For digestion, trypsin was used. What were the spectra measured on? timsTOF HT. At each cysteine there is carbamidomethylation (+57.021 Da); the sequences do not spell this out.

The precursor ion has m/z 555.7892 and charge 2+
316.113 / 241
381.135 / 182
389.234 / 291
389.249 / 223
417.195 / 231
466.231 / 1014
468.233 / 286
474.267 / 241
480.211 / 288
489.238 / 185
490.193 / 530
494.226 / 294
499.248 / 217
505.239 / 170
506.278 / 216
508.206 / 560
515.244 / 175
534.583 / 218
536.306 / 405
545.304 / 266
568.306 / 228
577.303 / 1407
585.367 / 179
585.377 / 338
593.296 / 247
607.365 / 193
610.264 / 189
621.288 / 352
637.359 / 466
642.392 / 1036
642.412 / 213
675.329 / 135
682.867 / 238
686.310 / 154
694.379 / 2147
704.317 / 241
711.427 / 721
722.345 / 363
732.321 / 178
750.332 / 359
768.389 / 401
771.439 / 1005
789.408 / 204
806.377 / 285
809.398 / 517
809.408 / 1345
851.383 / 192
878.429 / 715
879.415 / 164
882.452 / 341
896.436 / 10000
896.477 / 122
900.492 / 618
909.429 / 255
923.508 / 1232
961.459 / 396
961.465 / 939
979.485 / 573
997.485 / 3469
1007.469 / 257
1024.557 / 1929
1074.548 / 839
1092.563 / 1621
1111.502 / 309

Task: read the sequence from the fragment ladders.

The precursor, m/z 555.7892 with charge state 2+, has neutral mass 1109.564 Da.

The y ions, taken from the C-terminus, build up from water plus a proton (19.018):
y? 389.234: +370.216 = a stretch that the mass alone does not identify
y? 536.306: +147.072 = F
y? 637.359: +101.053 = T
y? 694.379: +57.020 = G
y? 809.408: +115.029 = D
y? 896.436: +87.028 = S
y? 997.485: +101.049 = T
What remains between the final y ion and the whole peptide (MH+)? 113.09 = L/I

b series | from N-terminus | start H+ (1.007):
b? 417.195: +416.188 = a stretch that the mass alone does not identify
b? 722.345: +305.150 = a stretch that the mass alone does not identify
Last b ion to whole peptide (MH+, less water): 370.22 = a stretch that the mass alone does not identify

Partial sequence: LTSDGTF[370.216 Da]. Any L could be I.

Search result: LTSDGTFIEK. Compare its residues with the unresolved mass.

Gap 370.216 -> IEK (370.222)
Total: 1109.560 Da calculated, 1109.564 Da from the precursor.

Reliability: very high
What each peak is: y3 = 389.234, b4 = 417.195, y9++ = 499.248, y4 = 536.306, y5 = 637.359, y6 = 694.379, b7-H2O = 704.317, b7 = 722.345, y7 = 809.408, y8-H2O = 878.429, y8-NH3 = 879.415, y8 = 896.436, y9-H2O = 979.485, y9 = 997.485